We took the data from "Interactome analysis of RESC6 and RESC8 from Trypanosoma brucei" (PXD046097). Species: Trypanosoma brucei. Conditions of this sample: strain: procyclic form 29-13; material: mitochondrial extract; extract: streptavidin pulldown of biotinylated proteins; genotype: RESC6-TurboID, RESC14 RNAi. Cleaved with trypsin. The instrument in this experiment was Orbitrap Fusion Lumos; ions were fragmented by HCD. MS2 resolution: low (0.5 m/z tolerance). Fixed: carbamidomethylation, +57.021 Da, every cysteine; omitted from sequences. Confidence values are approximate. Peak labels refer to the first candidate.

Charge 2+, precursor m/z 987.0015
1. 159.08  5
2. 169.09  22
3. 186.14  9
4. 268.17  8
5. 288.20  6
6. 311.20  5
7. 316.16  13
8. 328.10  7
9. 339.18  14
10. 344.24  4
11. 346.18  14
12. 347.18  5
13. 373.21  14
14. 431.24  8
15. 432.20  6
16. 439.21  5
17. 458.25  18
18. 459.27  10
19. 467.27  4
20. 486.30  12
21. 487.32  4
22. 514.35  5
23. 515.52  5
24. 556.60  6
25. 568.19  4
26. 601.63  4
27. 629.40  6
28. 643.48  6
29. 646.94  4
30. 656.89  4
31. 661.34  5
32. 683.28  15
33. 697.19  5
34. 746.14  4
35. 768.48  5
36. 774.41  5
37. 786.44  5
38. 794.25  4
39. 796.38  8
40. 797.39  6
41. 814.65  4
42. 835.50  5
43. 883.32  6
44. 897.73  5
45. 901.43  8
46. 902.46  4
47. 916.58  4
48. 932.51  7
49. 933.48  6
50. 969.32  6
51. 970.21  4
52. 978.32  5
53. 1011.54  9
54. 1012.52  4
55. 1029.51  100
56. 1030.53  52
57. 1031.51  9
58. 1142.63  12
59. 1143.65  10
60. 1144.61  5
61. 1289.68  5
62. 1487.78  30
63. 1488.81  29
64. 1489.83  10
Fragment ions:
835.50 → y7
932.51 → y8
1029.51 → y9
1142.63 → y10
1289.68 → y11
1487.78 → y13
268.17 → b3
339.18 → b4
486.30 → b5
1011.54 → y9-18
311.20 → a4
458.25 → a5
916.58 → a9
487.32 → b5 iso1
1030.53 → y9 iso1
1143.65 → y10 iso1
1488.81 → y13 iso1
Shortlist:
  GLPAFPTFIPPEDEDLSK, almost certain
Modified residues: none | Intensity explained: 51% | Backbone bonds with an ion: 8 of 17 | From protein: Large ribosomal subunit protein uL3m (Tb03.5L5.850, Q580R4) | Species: Trypanosoma brucei | Stretches of unproven order: G1-P3, P6-T7, E12-K18